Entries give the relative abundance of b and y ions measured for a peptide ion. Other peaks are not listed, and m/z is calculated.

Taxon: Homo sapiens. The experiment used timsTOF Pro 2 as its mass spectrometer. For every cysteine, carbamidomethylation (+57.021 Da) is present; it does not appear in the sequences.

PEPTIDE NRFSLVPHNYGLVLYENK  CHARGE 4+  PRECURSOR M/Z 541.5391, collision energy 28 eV
643.325, 999 b11^2
533.283, 929 b9^2
614.815, 788 b10^2
717.404, 596 b6
418.220, 519 b3
553.262, 461 y4
814.457, 410 b7
476.262, 333 b8^2
699.867, 295 b12^2
951.516, 295 b8
261.156, 224 y2
390.198, 186 y3
505.252, 173 b4
618.336, 160 b5
666.346, 141 y5
439.753, 70 y7^2
765.414, 70 y6
749.402, 64 b13^2

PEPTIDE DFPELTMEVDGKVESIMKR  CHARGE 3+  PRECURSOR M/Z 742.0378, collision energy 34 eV
631.350, 999 y11^2
263.103, 590 b2
524.303, 590 y9^2
489.198, 565 b4
602.282, 549 b5
811.916, 459 y14^2
868.458, 393 y15^2
434.254, 344 y3
763.413, 328 y6
695.872, 319 y12^2
761.392, 287 y13^2
360.155, 246 b3
990.576, 246 y8
634.370, 229 y5
862.482, 229 y7
981.505, 221 y17^2
431.744, 213 y7^2
581.816, 213 y10^2
547.338, 188 y4
703.330, 172 b6
1162.625, 82 y10

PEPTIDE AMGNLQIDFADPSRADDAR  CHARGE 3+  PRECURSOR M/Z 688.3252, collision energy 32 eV
444.220, 999 y8^2
610.786, 492 y11^2
668.300, 455 y12^2
246.156, 397 y2
930.945, 376 y17^2
788.871, 348 y14^2
724.842, 300 y13^2
909.410, 293 b17^2
361.183, 195 y3
374.149, 195 b4
476.210, 177 y4
790.380, 174 y7
501.734, 171 y9^2
615.292, 165 b6
487.233, 159 b5
352.178, 156 y6^2
843.403, 140 b8
845.413, 125 y15^2
203.085, 122 b2
887.433, 122 y8
537.252, 89 y10^2
1220.565, 89 y11
728.376, 79 b7
1176.535, 76 b11
1002.460, 43 y9
547.247, 40 y5
902.435, 40 y16^2

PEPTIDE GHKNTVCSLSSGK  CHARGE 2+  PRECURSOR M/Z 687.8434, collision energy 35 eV
378.198, 999 y4
538.273, 785 b5
884.404, 469 b8
1180.599, 387 y11
837.413, 347 y8
323.183, 214 b3
738.345, 112 y7
1052.504, 112 y10

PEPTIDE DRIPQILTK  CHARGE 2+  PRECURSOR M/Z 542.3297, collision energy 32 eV
610.331, 999 b5
248.160, 520 y2
723.415, 491 b6
474.329, 432 y4
361.245, 409 y3
699.440, 269 y6
937.547, 251 b8
482.272, 245 b4
812.524, 228 y7
385.219, 164 b3
836.499, 158 b7
272.135, 117 b2